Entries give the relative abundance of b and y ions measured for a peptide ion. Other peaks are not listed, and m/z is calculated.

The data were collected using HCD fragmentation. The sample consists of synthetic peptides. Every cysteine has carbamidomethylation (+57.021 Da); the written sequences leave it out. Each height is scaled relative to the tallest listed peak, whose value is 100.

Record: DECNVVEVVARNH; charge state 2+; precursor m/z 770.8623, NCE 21
> 156.077 = 45 "y1"
> 245.077 = 5 "b2"
> 270.120 = 19 "y2"
> 405.107 = 15 "b3"
> 426.221 = 21 "y3"
> 497.258 = 52 "y4"
> 519.150 = 25 "b4"
> 568.812 = 8 "y10^2"
> 596.326 = 50 "y5"
> 618.219 = 76 "b5"
> 648.828 = 56 "y11^2"
> 695.395 = 34 "y6"
> 713.349 = 52 "y12^2"
> 717.287 = 27 "b6"
> 824.437 = 78 "y7"
> 846.330 = 18 "b7"
> 923.506 = 100 "y8"
> 945.398 = 16 "b8"
> 1022.574 = 14 "y9"
> 1044.467 = 9 "b9"
> 1115.504 = 4 "b10"
> 1136.617 = 9 "y10"
> 1271.605 = 9 "b11"
> 1385.648 = 8 "b12"

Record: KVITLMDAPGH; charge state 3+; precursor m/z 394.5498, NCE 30
> 155.579 = 4 "y3^2"
> 156.077 = 85 "y1"
> 191.098 = 2 "y4^2"
> 213.098 = 17 "y2"
> 228.171 = 3 "b2"
> 310.151 = 100 "y3"
> 314.131 = 4 "y6^2"
> 341.255 = 8 "b3"
> 381.188 = 25 "y4"
> 442.302 = 23 "b4"
> 496.215 = 41 "y5"
> 555.386 = 51 "b5"
> 686.427 = 3 "b6"
> 801.454 = 7 "b7"

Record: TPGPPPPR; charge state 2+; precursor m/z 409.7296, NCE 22
> 199.108 = 31 "b2"
> 233.642 = 7 "y4^2"
> 256.129 = 12 "b3"
> 282.169 = 67 "y5^2"
> 310.679 = 60 "y6^2"
> 353.182 = 4 "b4"
> 359.206 = 100 "y7^2"
> 369.224 = 14 "y3"
> 466.277 = 86 "y4"
> 563.330 = 24 "y5"
> 620.352 = 78 "y6"
> 717.404 = 2 "y7"

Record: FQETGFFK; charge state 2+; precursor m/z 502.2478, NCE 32
> 147.113 = 22 "y1"
> 276.134 = 61 "b2"
> 294.181 = 63 "y2"
> 300.163 = 4 "y5^2"
> 405.177 = 7 "b3"
> 428.714 = 3 "y7^2"
> 441.250 = 12 "y3"
> 498.271 = 27 "y4"
> 563.246 = 2 "b5"
> 599.319 = 42 "y5"
> 728.361 = 100 "y6"
> 856.420 = 20 "y7"

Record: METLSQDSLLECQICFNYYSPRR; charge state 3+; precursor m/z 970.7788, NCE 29
> 175.119 = 11 "y1"
> 261.090 = 46 "b2"
> 362.138 = 43 "b3"
> 631.790 = 9 "y9^2"
> 688.332 = 5 "y10^2"
> 832.377 = 17 "y12^2"
> 896.898 = 14 "y13^2"
> 953.440 = 34 "y14^2"
> 1009.982 = 8 "y15^2"
> 1053.498 = 51 "y16^2"
> 1111.012 = 38 "y17^2"
> 1175.041 = 37 "y18^2"
> 1218.557 = 100 "y19^2"
> 1275.099 = 25 "y20^2"
> 1325.623 = 40 "y21^2"
> 1390.144 = 8 "y22^2"

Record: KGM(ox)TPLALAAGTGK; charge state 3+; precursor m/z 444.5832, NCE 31
> 147.113 = 13 "y1"
> 186.124 = 6 "b2"
> 204.134 = 20 "y2"
> 217.607 = 2 "b4^2"
> 252.642 = 8 "y6^2"
> 266.133 = 11 "b5^2"
> 305.182 = 13 "y3"
> 309.184 = 4 "y7^2"
> 322.675 = 3 "b6^2"
> 333.159 = 2 "b3"
> 358.194 = 5 "b7^2"
> 362.203 = 40 "y4"
> 414.736 = 2 "b8^2"
> 433.241 = 72 "y5"
> 450.255 = 2 "b9^2"
> 504.278 = 100 "y6"
> 531.260 = 9 "b5"
> 617.362 = 37 "y7"
> 644.344 = 42 "b6"
> 688.399 = 31 "y8"
> 715.381 = 78 "b7"
> 801.483 = 2 "y9"
> 828.465 = 18 "b8"
> 899.502 = 4 "b9"

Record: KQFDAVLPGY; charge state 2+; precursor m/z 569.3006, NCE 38
> 182.081 = 11 "y1"
> 239.103 = 13 "y2"
> 257.161 = 4 "b2"
> 336.155 = 100 "y3"
> 404.229 = 5 "b3"
> 449.239 = 5 "y4"
> 519.256 = 7 "b4"
> 590.293 = 9 "b5"
> 689.362 = 21 "b6"
> 802.446 = 13 "b7"

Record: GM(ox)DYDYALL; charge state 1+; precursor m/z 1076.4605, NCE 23
> 205.064 = 2 "b2"
> 245.186 = 2 "y2"
> 320.091 = 4 "b3"
> 479.286 = 3 "y4"
> 483.154 = 5 "b4"
> 594.313 = 1 "y5"
> 598.181 = 15 "b5"
> 761.245 = 31 "b6"
> 832.282 = 77 "b7"
> 945.366 = 100 "b8"

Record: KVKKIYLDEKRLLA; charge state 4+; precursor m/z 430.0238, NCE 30
> 203.139 = 10 "y2"
> 228.171 = 18 "b2"
> 242.684 = 3 "b4^2"
> 299.226 = 5 "b5^2"
> 300.713 = 11 "y5^2"
> 365.235 = 100 "y6^2"
> 380.758 = 5 "b6^2"
> 422.748 = 11 "y7^2"
> 437.300 = 5 "b7^2"
> 467.957 = 5 "b11^3"
> 472.324 = 20 "y4"
> 479.290 = 26 "y8^2"
> 484.361 = 5 "b4"
> 494.813 = 26 "b8^2"
> 497.308 = 10 "y12^3"
> 505.652 = 2 "b12^3"
> 530.331 = 23 "y13^3"
> 543.347 = 5 "b13^3"
> 559.334 = 5 "b9^2"
> 560.822 = 59 "y9^2"
> 597.445 = 2 "b5"
> 600.419 = 7 "y5"
> 623.382 = 3 "b10^2"
> 681.411 = 20 "y11^2"
> 701.432 = 2 "b11^2"
> 729.462 = 8 "y6"
> 844.489 = 15 "y7"
> 957.573 = 5 "y8"
> 1120.636 = 2 "y9"

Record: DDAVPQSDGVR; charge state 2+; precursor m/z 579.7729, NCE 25
> 231.061 = 6 "b2"
> 302.098 = 58 "b3"
> 331.209 = 2 "y3"
> 379.693 = 33 "y7^2"
> 401.167 = 17 "b4"
> 429.227 = 3 "y8^2"
> 533.268 = 2 "y5"
> 758.379 = 100 "y7"
> 857.448 = 3 "y8"

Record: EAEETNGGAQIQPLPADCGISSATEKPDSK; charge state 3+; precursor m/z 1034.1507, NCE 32
> 147.113 = 5 "y1"
> 201.087 = 13 "b2"
> 234.145 = 24 "y2"
> 330.130 = 11 "b3"
> 438.227 = 3 "y8^2"
> 446.225 = 50 "y4"
> 459.172 = 10 "b4"
> 560.220 = 3 "b5"
> 574.320 = 18 "y5"
> 690.327 = 6 "y13^2"
> 703.362 = 6 "y6"
> 747.841 = 8 "y14^2"
> 783.359 = 5 "y15^2"
> 788.306 = 6 "b8"
> 804.410 = 13 "y7"
> 831.886 = 100 "y16^2"
> 859.343 = 11 "b9"
> 875.447 = 13 "y8"
> 888.428 = 6 "y17^2"
> 936.954 = 45 "y18^2"
> 962.479 = 11 "y9"
> 987.401 = 13 "b10"
> 1049.511 = 29 "y10"
> 1100.485 = 8 "b11"
> 1121.555 = 3 "y21^2"
> 1162.595 = 3 "y11"
> 1185.584 = 5 "y23^2"
> 1214.095 = 6 "y24^2"
> 1219.616 = 13 "y12"
> 1228.544 = 3 "b12"
> 1271.116 = 3 "y25^2"
> 1379.647 = 11 "y13"
> 1494.674 = 6 "y14"
> 1662.764 = 34 "y16"
> 1775.848 = 3 "y17"
> 1872.901 = 13 "y18"

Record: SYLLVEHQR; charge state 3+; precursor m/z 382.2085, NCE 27
> 175.119 = 12 "y1"
> 220.622 = 9 "y3^2"
> 251.103 = 23 "b2"
> 285.143 = 6 "y4^2"
> 303.178 = 12 "y2"
> 334.677 = 43 "y5^2"
> 364.187 = 3 "b3"
> 391.219 = 53 "y6^2"
> 440.236 = 35 "y3"
> 447.761 = 43 "y7^2"
> 529.293 = 3 "y8^2"
> 569.279 = 71 "y4"
> 668.347 = 100 "y5"
> 781.432 = 24 "y6"
> 894.516 = 1 "y7"

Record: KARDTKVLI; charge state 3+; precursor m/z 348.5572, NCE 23
> 132.102 = 61 "y1"
> 236.137 = 4 "b4^2"
> 245.186 = 16 "y2"
> 350.709 = 12 "b6^2"
> 400.243 = 32 "b7^2"
> 422.766 = 4 "y7^2"
> 456.785 = 64 "b8^2"
> 458.285 = 100 "y8^2"
> 471.267 = 3 "b4"
> 572.315 = 12 "b5"
> 573.397 = 4 "y5"
> 700.410 = 7 "b6"
> 799.478 = 3 "b7"

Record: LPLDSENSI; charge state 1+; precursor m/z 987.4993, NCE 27
> 211.144 = 40 "b2"
> 219.134 = 2 "y2"
> 324.228 = 16 "b3"
> 333.177 = 8 "y3"
> 439.255 = 75 "b4"
> 462.219 = 4 "y4"
> 526.287 = 36 "b5"
> 549.251 = 7 "y5"
> 655.330 = 71 "b6"
> 664.278 = 12 "y6"
> 769.373 = 73 "b7"
> 777.362 = 7 "y7"
> 856.405 = 74 "b8"
> 874.415 = 100 "y8"